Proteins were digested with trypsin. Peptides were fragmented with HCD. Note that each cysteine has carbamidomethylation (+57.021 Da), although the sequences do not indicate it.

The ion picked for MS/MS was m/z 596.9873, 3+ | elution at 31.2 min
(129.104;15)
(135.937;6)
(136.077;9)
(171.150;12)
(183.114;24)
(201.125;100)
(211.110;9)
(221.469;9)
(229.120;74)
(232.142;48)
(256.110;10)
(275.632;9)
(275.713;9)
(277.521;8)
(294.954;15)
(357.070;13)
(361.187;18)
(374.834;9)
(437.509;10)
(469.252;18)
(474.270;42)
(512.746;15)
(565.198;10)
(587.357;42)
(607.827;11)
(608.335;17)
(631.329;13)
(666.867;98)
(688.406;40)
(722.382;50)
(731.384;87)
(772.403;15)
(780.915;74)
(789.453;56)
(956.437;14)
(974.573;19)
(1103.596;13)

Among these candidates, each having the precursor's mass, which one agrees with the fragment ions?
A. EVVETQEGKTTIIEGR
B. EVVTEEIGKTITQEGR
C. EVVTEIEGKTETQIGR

Answer: A

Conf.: 99%
Labelled peaks: 201.13 -> a2, 666.87 -> y12++, 731.38 -> y13++, 229.12 -> b2, 780.92 -> y14++, 789.45 -> y7, 722.38 -> y13-H2O++, 232.14 -> y2, 587.36 -> y5, 474.27 -> y4, 688.41 -> y6, 974.57 -> y9, 361.19 -> y3, 772.40 -> y14-NH3++, 1103.60 -> y10, 607.83 -> y11-NH3++, 211.11 -> b2-H2O